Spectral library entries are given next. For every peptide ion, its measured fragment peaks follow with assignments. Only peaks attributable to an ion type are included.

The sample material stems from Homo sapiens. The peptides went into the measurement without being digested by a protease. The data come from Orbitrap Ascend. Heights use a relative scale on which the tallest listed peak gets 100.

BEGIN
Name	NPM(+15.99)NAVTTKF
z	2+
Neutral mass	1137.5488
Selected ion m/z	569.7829
m/z|intensidade|atribuição
120.081|22|imm. F
166.087|12|y1
184.108|8|a2
195.077|8|b2-NH3
212.104|6|b2
294.182|17|y2
359.140|6|b3
464.233|6|y8 2+
496.279|31|y4
527.192|11|b5-NH3
537.786|15|p-CH4SO 2+
560.783|7|p-H2O 2+
595.348|16|y5
643.291|11|b6
666.384|7|y6
744.340|8|b7
780.429|21|y7
927.463|12|y8
1024.513|100|y9
END
How sure: secure

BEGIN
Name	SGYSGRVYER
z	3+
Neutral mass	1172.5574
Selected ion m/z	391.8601
m/z|intensidade|atribuição
136.076|44|imm. Y
145.061|4|b2
158.093|2|y1-NH3
175.119|15|y1
301.162|1|int. SGR
304.162|1|y2
353.187|1|y5-NH3 2+
424.723|1|y7-H2O 2+
467.226|5|y3
506.254|3|y8-H2O 2+
506.750|4|y8-NH3 2+
566.294|7|y4
705.368|2|y5-NH3
762.391|7|y6-NH3
779.416|12|y6
849.424|15|y7-NH3
866.449|85|y7
1029.512|79|y8
1068.521|6|y9-H2O
1069.510|1|y9-NH3
1086.534|100|y9
END
How sure: secure

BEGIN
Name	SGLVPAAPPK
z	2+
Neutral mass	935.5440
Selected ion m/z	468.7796
m/z|intensidade|atribuição
129.102|1|y1-H2O
147.113|1|y1
226.155|1|y2-H2O
230.150|4|a3
240.134|2|b3-H2O
244.166|4|y2
258.145|25|b3
323.208|3|y3-H2O
329.218|5|a4
337.187|2|int. PAAP
341.218|35|y3
357.213|7|b4
412.256|5|y4
483.295|2|y5
580.346|100|y6
679.414|16|y7
792.500|1|y8
END
How sure: secure